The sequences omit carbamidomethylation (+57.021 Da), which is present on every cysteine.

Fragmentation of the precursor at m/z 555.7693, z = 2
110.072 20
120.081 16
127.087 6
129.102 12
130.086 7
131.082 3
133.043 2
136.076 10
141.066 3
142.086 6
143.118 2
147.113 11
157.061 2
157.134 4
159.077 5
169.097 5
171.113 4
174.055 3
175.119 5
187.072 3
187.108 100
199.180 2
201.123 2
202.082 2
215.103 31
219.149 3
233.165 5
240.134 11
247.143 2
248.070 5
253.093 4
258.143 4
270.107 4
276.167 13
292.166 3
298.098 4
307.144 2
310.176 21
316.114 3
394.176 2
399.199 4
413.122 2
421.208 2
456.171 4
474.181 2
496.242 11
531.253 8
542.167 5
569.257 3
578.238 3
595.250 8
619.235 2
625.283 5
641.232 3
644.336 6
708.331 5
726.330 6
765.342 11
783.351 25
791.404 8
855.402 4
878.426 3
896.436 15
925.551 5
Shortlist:
1) DVLGTEGEYK 0.99
PTMs: none | Calculated monoisotopic mass: 1109.5241 Da | Mass error: -0.0 ppm | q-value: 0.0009 | From protein: SFRICE_001867 (LOC118268870, A0A2H1WNZ7) | Position in protein: 65-74 | Precursor neutral mass: 1109.524 Da
Fragment assignments:
y1-H2O	129.102
y1-NH3	130.086
internal-GT-CO	131.082
imm. Y	136.076
internal-GT-H2O	141.066
internal-LG-CO	143.118
y1	147.113
internal-GT	159.077
internal-LG	171.113
internal-EG	187.072
a2	187.108
b2	215.103
y2-H2O	292.166
y2	310.176
internal-EGE	316.114
y3-H2O	421.208
y4	496.242
y5	625.283
y6	726.330
y7-H2O	765.342
y7	783.351
y8-H2O	878.426
y8	896.436

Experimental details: Species listed for the study: Spodoptera frugiperda and Trichoplusia ni. Experimental condition: strain: Sf21; material: cells; extract: tryptic peptides, high pH reversed-phase prefractionated; method: MaxQuant Andromeda peak list, HCD FTMS. The enzyme used for digestion was trypsin. The software merged each recognised isotope cluster into one peak at charge 1.